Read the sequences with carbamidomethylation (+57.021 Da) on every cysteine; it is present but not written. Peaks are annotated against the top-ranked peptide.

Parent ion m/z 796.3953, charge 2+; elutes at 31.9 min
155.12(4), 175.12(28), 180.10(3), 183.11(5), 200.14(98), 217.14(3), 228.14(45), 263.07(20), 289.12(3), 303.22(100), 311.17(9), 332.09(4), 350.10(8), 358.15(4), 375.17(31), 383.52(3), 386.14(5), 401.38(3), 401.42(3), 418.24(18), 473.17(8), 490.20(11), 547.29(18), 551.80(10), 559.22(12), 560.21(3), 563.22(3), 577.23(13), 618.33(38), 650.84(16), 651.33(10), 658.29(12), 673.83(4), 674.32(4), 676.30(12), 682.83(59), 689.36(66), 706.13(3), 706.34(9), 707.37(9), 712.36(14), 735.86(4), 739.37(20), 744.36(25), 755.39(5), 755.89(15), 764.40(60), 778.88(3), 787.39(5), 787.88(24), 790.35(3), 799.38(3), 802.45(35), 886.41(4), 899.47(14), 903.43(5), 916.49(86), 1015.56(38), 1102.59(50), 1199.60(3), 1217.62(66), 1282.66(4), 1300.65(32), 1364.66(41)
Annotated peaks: y1 at 175.12; y2 at 303.22; y3 at 418.24; y4 at 547.29; y5 at 618.33; y6 at 689.36; y7 at 802.45; y8 at 916.49; y9 at 1015.56; y10 at 1102.59; y10++ at 551.80; y11 at 1217.62; y12 at 1364.66; y12++ at 682.83; y13++ at 739.37; b2 at 228.14; b3 at 375.17; b4 at 490.20; b5 at 577.23; b6 at 676.30; b7 at 790.35; b8 at 903.43; y8-NH3 at 899.47; y11-H2O at 1199.60; y12-CH4SO at 1300.65; y12-H2O++ at 673.83; y12-NH3++ at 674.32; b3-CH4SO at 311.17; b3-NH3 at 358.15; b4-NH3 at 473.17; b5-H2O at 559.22; b5-NH3 at 560.21; b6-H2O at 658.29; b8-NH3 at 886.41; a2 at 200.14; prec-CH4SO++ at 764.40; prec-H2O++ at 787.39; prec-NH3++ at 787.88; internal M(ox)D at 263.07; internal M(ox)DS-H2O at 332.09; internal M(ox)DS at 350.10
Suggested sequence: NIM(ox)DSVNLAAEDKR - 99%
Elemental formula: C64H110N20O25S | Theoretical neutral mass: 1590.7672 Da | Precursor mass error: +5.6 ppm | Protein match: Mitofusin-1 (MFN1, Q8IWA4) | Position in protein: 353-366 | Organism: Homo sapiens | Neutral mass: 1590.776 Da | Order not shown by the fragments: none

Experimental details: This sample is of Homo sapiens origin. Protease: trypsin. Fragmentation was done with HCD.